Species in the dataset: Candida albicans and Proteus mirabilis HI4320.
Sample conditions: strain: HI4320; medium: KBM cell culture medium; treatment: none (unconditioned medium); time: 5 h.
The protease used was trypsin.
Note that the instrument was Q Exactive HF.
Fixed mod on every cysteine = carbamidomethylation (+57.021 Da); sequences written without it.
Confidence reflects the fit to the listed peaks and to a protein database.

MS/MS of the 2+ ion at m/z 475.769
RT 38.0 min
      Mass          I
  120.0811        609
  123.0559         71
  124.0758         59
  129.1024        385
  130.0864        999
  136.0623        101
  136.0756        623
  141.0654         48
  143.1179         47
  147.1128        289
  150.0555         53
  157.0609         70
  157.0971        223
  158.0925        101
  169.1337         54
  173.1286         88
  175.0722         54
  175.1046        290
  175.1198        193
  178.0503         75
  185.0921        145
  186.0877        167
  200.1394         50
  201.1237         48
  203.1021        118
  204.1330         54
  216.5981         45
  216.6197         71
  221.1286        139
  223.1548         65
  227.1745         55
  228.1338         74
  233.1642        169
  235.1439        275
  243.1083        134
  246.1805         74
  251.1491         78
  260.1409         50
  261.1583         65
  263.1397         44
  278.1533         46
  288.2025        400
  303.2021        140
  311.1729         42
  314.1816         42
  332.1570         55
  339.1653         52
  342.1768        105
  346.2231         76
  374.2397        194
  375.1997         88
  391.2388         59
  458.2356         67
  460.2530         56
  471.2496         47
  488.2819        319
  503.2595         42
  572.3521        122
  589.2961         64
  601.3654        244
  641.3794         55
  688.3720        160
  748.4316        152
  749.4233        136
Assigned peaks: 147.11 y_1+; 246.18 y_2+; 303.20 y_3+; 374.24 y_4+; 488.28 y_5+; 601.37 y_6+; 748.43 y_7+; 203.10 b_2+; 129.10 y_1-H2O+; 130.09 y_1-NH3+; 185.09 b_2-H2O+; 332.16 b_3-H2O+; 175.10 a_2+; 157.10 int GV; 158.09 int NA-CO; 186.09 int NA; 200.14 int IN-CO; 228.13 int IN; 233.16 int FI-CO; 243.11 int NAG; 261.16 int FI; 342.18 int NAGV; 375.20 int FIN; 120.08 imm F
Best hit: TTFINAGVK
Conf.: very high, 99%
Mods: none | Formula: C43H71N11O13 | Explained intensity: 57% | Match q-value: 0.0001 | Organism: Proteus mirabilis | Order not shown by the fragments: none